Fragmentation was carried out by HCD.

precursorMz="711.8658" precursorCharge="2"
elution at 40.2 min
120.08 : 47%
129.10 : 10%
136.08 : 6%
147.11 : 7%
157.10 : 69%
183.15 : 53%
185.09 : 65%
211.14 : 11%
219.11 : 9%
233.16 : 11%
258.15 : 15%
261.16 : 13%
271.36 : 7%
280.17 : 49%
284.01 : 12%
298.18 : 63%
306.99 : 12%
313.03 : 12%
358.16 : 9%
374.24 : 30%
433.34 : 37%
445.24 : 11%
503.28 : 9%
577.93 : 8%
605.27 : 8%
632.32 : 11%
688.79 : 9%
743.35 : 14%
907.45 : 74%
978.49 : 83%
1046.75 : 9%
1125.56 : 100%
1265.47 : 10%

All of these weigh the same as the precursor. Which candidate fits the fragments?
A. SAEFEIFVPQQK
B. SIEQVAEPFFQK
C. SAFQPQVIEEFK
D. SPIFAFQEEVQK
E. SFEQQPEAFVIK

D, peptide SPIFAFQEEVQK.

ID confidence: 0.99
Ions assigned:
ion	m/z
y9	1125.56
y8	978.49
y7	907.45
a2	157.10
b2	185.09
b3	298.18
internal-PI-CO	183.15
b3-H2O	280.17
imm(F)	120.08
y3	374.24
y2-NH3	258.15
y6-NH3	743.35
internal-IF	261.16
y5	632.32
internal-PI	211.14
internal-IF-CO	233.16
b4	445.24
y1-H2O	129.10
y4	503.28
internal-FA	219.11
internal-EEV	358.16
y1	147.11